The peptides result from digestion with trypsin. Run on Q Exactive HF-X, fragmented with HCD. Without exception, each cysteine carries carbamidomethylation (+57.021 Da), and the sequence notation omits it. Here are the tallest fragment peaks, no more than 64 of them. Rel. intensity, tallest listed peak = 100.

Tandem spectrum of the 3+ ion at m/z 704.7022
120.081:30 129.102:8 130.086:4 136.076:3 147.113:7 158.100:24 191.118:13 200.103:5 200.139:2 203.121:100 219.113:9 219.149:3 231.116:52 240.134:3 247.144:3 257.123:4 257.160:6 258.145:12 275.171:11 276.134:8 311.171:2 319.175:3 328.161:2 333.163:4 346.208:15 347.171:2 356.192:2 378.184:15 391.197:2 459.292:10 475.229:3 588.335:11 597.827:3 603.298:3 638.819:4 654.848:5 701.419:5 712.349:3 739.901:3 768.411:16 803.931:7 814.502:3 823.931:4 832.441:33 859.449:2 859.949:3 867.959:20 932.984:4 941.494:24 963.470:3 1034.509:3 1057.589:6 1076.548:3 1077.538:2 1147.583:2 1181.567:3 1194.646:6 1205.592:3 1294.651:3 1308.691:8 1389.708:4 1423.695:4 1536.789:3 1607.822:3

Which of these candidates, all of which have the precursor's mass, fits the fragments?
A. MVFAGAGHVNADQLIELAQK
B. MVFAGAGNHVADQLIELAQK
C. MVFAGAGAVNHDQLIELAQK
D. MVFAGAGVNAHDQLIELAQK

Select C (MVFAGAGAVNHDQLIELAQK). How many b and y ions does each candidate match? 16 for A, 16 for B, 20 for C and 18 for D.

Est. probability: 99%
Interpreted peaks: 203.121: a2; 231.116: b2; 832.441: y16 2+; 120.081: immonium F; 941.494: y18 2+; 867.959: y17 2+; 768.411: y14 2+; 346.208: y3; 378.184: b3; 191.118: int FA-CO; 258.145: y2-NH3; 588.335: y5; 275.171: y2; 459.292: y4; 219.113: int FA; 1308.691: y11; 276.134: int FAG; 129.102: y1-H2O; 147.113: y1; 803.931: y15 2+; 257.160: y2-H2O; 1194.646: y10; 1057.589: y9; 654.848: y11 2+; 701.419: y6; 200.103: int AQ; 932.984: y18-NH3 2+; 823.931: y16-NH3 2+; 257.123: int AGAG; 130.086: y1-NH3; 219.149: int VF-CO; 597.827: y10 2+; 859.949: y17-NH3 2+ isotope; 739.901: y13 2+; 247.144: int VF; 814.502: y7; 859.449: y17-NH3 2+; 347.171: int FAGA